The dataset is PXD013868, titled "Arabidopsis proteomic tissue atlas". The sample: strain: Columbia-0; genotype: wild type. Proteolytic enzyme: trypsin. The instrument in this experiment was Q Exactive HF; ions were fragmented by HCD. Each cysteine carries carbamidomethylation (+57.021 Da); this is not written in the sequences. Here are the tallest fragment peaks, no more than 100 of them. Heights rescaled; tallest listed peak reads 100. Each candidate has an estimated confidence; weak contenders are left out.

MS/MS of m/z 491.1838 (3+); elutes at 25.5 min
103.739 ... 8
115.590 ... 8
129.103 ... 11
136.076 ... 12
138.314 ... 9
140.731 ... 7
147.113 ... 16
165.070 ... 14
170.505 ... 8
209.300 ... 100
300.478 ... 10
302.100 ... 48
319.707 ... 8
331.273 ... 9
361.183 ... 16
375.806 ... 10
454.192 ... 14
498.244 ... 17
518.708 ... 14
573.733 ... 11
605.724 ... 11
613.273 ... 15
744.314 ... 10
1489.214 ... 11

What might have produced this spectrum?
- M[+15.9949]CQEYMDHEGR - 99%

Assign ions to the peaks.
361.183 -> y3+ | 498.244 -> y4+ | 613.273 -> y5+ | 744.314 -> y6+ | 454.192 -> y7++ | 518.708 -> y8++ | 573.733 -> y9-H2O++ | 136.076 -> immonium Y

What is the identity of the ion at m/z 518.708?
m/z 518.708 is due to y8++, that is, the last 8 residues (EYMDHEGR), charge 2+.